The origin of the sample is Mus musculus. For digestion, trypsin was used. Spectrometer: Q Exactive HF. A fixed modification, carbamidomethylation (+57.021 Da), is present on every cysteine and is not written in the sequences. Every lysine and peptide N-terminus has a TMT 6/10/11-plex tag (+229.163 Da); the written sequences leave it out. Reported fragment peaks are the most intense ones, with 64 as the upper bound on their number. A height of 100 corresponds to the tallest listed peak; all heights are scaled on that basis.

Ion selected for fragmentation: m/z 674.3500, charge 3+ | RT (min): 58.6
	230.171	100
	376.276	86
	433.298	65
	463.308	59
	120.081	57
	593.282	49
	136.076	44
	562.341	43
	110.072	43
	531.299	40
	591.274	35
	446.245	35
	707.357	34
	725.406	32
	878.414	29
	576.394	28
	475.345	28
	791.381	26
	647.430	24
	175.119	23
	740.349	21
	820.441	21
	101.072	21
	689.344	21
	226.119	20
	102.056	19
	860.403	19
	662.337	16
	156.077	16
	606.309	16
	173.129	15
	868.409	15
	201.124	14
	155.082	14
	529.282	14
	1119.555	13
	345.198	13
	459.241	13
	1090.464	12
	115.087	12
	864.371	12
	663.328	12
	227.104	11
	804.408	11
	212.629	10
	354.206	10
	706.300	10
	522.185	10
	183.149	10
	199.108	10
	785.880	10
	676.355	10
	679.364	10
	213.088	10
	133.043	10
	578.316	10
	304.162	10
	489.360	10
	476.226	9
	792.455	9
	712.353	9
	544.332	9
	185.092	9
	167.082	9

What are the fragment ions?
376.276 y1 +K | 433.298 y2 +G | 562.341 y3 +E | 725.406 y4 +Y | 446.245 b2 +TD | 593.282 b3 +M(ox) | 740.349 b4 +F | 868.409 b5 +Q | 544.332 y3-H2O | 529.282 b3-CH4SO | 676.355 b4-CH4SO | 804.408 b5-CH4SO | 1119.555 b8-CH4SO | 712.353 a4 | 101.072 Imm-Q | 102.056 Imm-E | 120.081 Imm-F | 136.076 Imm-Y | 230.171 whole tag

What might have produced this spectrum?
TDM(ox)FQTVDLYEGK [high]

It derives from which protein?
Transgelin (Tagln, P37804), residues 109 to 121.